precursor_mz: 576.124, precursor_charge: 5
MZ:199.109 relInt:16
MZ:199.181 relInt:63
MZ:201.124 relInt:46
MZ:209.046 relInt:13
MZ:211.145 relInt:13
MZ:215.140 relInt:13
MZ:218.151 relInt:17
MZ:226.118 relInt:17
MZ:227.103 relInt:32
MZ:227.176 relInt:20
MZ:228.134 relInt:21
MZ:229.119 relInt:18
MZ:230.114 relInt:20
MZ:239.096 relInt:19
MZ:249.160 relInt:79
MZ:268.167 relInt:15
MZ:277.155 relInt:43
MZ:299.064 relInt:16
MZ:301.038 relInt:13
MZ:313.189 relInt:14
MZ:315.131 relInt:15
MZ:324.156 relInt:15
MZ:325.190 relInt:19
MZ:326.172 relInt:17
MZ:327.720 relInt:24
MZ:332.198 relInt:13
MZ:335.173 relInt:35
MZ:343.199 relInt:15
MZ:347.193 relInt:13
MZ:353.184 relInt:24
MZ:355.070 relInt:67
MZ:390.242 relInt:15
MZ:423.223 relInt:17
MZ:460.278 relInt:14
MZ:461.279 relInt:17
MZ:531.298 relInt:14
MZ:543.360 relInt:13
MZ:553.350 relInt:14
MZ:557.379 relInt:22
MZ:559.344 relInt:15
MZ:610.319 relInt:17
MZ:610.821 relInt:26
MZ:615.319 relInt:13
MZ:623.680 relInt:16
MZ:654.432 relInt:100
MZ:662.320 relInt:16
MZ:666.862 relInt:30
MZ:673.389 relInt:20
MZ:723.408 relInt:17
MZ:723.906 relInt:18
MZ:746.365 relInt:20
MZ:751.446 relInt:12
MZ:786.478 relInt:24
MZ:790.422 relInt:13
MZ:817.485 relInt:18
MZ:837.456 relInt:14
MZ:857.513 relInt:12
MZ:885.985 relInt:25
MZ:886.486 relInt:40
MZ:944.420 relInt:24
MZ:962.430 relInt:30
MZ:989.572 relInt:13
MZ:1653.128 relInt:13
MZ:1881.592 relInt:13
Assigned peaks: {"a2": 249.16, "b2": 277.16, "b3": 390.24, "b4": 461.28, "y10^2": 610.32, "y11^2": 666.86, "y12^2": 723.41, "y12^2 13C": 723.91, "y6": 790.42, "y14^2": 837.46, "y15^2": 885.99, "y15^2 13C": 886.49}
Candidate sequences:
#1 YLLAPGPTPVPPEVLLAMARPMIHHR | 90%
Elemental formula: C133H214N36O31S2; Share of listed intensity explained: 23%; Bond coverage: 9 of 25; Neutral mass: 2875.584 Da

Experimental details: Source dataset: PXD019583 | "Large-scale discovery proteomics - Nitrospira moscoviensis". The sample analysed here came from Nitrospira moscoviensis. Sample conditions: strain: M-1; genome: NZ_CP011801.1; material: cells; medium: NOB mineral salts medium with nitrite; setting: membrane bioreactor, steady state; extract: membrane protein fraction (DDM solubilised). Proteolysis: trypsin. Data acquired on Q Exactive.